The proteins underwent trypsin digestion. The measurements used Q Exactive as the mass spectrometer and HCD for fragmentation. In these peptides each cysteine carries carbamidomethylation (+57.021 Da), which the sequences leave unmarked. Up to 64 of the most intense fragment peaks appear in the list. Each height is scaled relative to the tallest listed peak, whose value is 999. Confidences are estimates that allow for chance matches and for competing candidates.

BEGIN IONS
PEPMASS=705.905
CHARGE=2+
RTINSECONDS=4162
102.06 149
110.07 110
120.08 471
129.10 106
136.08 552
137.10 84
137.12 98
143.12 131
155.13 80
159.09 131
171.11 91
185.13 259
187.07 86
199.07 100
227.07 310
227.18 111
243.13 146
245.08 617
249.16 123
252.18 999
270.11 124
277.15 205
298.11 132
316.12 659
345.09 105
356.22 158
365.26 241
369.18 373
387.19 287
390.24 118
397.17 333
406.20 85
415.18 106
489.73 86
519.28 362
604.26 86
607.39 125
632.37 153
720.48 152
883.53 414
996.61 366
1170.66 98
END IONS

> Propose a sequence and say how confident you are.
EDAVLYLLEIPK[Label:13C(6)15N(2)]
Confidence: 99%

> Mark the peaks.
155.13 = y1, 252.18 = y2, 365.26 = y3, 607.39 = y5, 720.48 = y6, 883.53 = y7, 996.61 = y8, 245.08 = b2, 316.12 = b3, 415.18 = b4, 137.12 = y1-H2O, 632.37 = y11-H2O++, 227.07 = b2-H2O, 298.11 = b3-H2O, 397.17 = b4-H2O, 102.06 = a1, 387.19 = a4, 143.12 = internal AV-CO, 171.11 = internal AV, 187.07 = internal DA, 227.18 = internal LL, 243.13 = internal LE, 249.16 = internal LY-CO, 277.15 = internal LY, 356.22 = internal LLE, 390.24 = internal LYL, 519.28 = internal YLLE, 136.08 = immonium Y

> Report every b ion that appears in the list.
b2, b3 and b4.

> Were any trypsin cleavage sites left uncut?
No missed cleavages.